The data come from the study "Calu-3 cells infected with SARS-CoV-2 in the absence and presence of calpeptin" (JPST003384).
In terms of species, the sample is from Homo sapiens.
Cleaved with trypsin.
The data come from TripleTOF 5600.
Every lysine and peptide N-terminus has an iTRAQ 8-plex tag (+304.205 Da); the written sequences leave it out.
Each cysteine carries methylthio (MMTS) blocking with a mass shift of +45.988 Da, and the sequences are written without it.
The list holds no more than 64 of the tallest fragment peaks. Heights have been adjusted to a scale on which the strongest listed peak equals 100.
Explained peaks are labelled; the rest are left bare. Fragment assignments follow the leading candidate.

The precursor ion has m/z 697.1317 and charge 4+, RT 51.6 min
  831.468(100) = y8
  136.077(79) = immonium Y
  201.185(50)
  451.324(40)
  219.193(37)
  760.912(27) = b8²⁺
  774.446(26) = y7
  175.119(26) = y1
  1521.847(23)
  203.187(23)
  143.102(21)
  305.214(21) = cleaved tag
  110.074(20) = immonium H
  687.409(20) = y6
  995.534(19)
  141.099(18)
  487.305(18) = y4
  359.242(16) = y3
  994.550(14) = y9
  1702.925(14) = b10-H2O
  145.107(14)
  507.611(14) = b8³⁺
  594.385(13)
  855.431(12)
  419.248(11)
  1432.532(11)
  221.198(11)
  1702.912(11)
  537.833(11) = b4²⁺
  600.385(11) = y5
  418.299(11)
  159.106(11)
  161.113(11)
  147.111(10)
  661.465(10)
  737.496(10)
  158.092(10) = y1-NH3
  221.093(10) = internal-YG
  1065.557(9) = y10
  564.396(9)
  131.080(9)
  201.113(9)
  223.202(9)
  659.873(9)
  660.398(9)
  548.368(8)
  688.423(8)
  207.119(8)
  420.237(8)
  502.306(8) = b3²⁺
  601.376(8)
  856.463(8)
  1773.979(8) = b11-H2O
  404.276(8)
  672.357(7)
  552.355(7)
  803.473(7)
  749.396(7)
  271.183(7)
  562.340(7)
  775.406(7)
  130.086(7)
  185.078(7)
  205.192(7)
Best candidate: KHEALMSDLSAYGSSIQALR
ID confidence: confident
Theoretical neutral mass: 2784.5054 Da
Share of listed intensity explained: 45%
Backbone bonds with an ion: 12 of 19
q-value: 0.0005
From protein: Spectrin alpha chain, non-erythrocytic 1 (SPTAN1, Q13813)
Protein positions: 931-950
Protein's organism: Homo sapiens
Neutral mass: 2784.498 Da
Order not shown by the fragments: K1-E3, L5-D8, L9-S10, A18-L19